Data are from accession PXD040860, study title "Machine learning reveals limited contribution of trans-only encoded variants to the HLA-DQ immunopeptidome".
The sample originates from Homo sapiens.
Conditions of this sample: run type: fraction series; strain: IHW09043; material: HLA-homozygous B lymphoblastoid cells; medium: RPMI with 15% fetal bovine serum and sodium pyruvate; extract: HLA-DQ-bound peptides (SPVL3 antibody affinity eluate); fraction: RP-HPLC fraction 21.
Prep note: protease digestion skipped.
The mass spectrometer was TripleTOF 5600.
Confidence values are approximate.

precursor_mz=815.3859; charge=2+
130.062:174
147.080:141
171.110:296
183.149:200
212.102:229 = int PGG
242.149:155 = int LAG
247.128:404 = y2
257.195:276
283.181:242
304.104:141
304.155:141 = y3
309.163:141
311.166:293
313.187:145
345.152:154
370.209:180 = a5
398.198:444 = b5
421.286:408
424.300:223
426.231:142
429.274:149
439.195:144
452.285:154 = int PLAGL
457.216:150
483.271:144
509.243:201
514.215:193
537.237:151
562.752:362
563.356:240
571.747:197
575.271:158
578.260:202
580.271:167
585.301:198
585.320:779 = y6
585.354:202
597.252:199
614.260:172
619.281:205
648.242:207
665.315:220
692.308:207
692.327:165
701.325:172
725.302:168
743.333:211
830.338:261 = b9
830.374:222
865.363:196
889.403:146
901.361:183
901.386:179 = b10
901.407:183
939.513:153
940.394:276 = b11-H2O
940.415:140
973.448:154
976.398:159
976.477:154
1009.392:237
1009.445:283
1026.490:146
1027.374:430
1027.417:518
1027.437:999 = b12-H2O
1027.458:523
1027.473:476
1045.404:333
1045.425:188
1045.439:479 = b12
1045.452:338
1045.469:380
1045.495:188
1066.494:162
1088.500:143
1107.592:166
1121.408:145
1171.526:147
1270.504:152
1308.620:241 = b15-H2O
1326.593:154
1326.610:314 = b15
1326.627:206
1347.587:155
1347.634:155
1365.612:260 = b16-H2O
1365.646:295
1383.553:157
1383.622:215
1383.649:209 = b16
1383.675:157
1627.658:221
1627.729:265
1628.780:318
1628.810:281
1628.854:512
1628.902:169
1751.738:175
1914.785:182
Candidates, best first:
1. SPGGVSESEAGSPLAGLD, 90%
Modifications: none; Chemical formula: C67H108N18O29; Precursor error: +2.6 ppm; Matched intensity: 24%; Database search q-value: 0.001; Species: Homo sapiens; Measured neutral mass: 1628.757 Da